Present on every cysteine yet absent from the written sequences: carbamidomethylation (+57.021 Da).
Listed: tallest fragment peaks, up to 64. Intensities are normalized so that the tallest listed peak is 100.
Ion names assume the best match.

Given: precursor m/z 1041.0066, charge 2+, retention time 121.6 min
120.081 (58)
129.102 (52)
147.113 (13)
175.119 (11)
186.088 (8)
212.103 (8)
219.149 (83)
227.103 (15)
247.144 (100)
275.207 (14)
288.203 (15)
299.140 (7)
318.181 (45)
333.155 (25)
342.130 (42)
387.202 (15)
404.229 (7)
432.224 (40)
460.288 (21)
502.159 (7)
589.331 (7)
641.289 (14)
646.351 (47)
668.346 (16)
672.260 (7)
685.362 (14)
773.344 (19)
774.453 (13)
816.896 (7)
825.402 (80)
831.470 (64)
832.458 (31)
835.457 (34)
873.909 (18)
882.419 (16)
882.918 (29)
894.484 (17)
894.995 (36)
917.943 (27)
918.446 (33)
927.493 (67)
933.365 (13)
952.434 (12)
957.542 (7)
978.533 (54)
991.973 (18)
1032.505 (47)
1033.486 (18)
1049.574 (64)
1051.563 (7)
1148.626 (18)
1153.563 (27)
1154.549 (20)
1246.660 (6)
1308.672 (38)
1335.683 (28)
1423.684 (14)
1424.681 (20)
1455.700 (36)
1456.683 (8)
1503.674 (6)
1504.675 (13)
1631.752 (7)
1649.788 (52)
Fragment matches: 147.113 (y1 +K), 275.207 (y2 +K), 460.288 (y4 +NA), 589.331 (y5 +E), 646.351 (y6 +G), 774.453 (y7 +K), 831.470 (y8 +G), 978.533 (y9 +F), 1049.574 (y10 +A), 1308.672 (y12 +CV), 1423.684 (y13 +D), 1649.788 (y15 +PE), 825.402 (y15++), 882.419 (y16++ +N), 917.943 (y17++ +A), 247.144 (b2 +VF), 318.181 (b3 +A), 432.224 (b4 +N), 773.344 (b7 +PED), 129.102 (y1-H2O), 816.896 (y15-NH3++), 873.909 (y16-NH3++), 641.289 (b6-NH3), 219.149 (a2), 404.229 (a4), 1032.505 (precursor-NH3++), 186.088 (int AN), 212.103 (int NP), 227.103 (int PE), 333.155 (int FAN), 342.130 (int PED), 502.159 (int PEDC), 120.081 (immonium F), 882.918 (y16++ isotope), 918.446 (y17++ isotope), 1424.681 (y13 isotope)
Likeliest peptide: VFANPEDCVAFGKGENAKK 99%
Mods: only the fixed ones
Calculated monoisotopic mass: 2080.0048 Da
Mass error: -2.9 ppm
Explained intensity: 70%
Bond coverage: 14 of 18
Protein: Microsomal glutathione S-transferase 1 (MGST1, P10620)
Protein's organism: Homo sapiens
Observed mass: 2079.999 Da

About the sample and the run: Species: Homo sapiens. Conditions of this sample: material: cell line; strain: PEO1. The protease used was trypsin. For these spectra the fragmentation method was HCD.